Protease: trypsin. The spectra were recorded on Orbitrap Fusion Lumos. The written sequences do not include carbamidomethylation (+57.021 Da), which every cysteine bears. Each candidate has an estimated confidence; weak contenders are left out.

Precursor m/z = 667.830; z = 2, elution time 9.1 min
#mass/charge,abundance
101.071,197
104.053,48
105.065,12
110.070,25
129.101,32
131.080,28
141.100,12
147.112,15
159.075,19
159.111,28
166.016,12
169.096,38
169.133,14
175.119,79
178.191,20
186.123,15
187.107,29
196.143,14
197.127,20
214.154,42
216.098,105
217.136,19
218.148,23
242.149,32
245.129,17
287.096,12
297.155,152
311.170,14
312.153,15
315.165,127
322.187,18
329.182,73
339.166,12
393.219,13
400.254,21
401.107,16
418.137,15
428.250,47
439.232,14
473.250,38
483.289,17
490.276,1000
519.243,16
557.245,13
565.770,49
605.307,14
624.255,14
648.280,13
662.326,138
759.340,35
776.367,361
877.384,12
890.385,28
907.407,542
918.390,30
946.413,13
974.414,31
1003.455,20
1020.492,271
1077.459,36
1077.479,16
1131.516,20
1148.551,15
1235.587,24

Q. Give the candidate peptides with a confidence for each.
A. VSQLMNGDPAFR (high, 99%)

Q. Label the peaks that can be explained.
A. Imm-Q (101.071); Imm-M (104.053); a2 (159.111); b2-H2O (169.096); y1 (175.119); b2 (187.107); internal-QL-CO (214.154); internal-SQ (216.098); internal-QL (242.149); internal-NGD (287.096); b3-H2O (297.155); internal-SQL-H2O (311.170); b3 (315.165); y2 (322.187); internal-SQL (329.182); a4 (400.254); internal-MNGD (418.137); b4 (428.250); y4-NH3 (473.250); y4 (490.276); y10-H2O(2+) (565.770); y5 (605.307); y6 (662.326); y7-NH3 (759.340); y7 (776.367); y8-NH3 (890.385); y8 (907.407); y9-NH3 (1003.455); y9 (1020.492); y10-NH3 (1131.516); y10 (1148.551); y11 (1235.587)